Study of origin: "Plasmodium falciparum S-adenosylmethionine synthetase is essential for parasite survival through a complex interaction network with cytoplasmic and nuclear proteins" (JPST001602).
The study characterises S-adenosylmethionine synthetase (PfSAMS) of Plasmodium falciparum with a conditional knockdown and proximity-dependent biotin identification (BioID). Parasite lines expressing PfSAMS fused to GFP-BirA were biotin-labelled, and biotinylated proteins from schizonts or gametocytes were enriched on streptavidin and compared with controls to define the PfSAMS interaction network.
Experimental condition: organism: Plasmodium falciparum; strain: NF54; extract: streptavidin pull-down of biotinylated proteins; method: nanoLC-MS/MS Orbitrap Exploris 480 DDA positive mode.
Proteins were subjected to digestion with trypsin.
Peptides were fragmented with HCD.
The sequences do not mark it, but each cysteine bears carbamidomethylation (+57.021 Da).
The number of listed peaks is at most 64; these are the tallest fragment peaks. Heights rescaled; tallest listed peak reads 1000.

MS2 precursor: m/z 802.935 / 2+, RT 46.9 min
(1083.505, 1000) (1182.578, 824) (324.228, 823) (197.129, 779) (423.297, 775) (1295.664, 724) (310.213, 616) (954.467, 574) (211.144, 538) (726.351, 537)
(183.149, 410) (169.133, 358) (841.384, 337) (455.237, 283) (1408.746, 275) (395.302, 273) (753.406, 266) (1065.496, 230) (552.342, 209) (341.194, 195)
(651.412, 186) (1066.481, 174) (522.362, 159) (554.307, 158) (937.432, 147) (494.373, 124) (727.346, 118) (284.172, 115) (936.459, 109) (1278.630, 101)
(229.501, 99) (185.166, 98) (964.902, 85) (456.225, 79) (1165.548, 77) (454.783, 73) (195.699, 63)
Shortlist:
1. VPILVELDGDVNGHK - secure, 99%
Formula: C71H117N19O23
Monoisotopic mass: 1603.8570 Da
Intensity explained: 95%
Precursor neutral mass: 1603.855 Da
Peak identities:
| m/z | ion |
|---|---|
| 284.17 | y2 +HK |
| 341.19 | y3 +G |
| 455.24 | y4 +N |
| 554.31 | y5 +V |
| 726.35 | y7 +GD |
| 841.38 | y8 +D |
| 954.47 | y9 +L |
| 1083.51 | y10 +E |
| 1182.58 | y11 +V |
| 1295.66 | y12 +L |
| 1408.75 | y13 +I |
| 753.41 | y14++ +P |
| 197.13 | b2 +VP |
| 310.21 | b3 +I |
| 423.30 | b4 +L |
| 522.36 | b5 +V |
| 651.41 | b6 +E |
| 936.46 | y9-H2O |
| 937.43 | y9-NH3 |
| 1065.50 | y10-H2O |
| 1066.48 | y10-NH3 |
| 1165.55 | y11-NH3 |
| 1278.63 | y12-NH3 |
| 169.13 | a2 |
| 395.30 | a4 |
| 494.37 | a5 |
| 183.15 | internal PI-CO |
| 211.14 | internal PI |
| 324.23 | internal PIL |
| 552.34 | internal PILVE |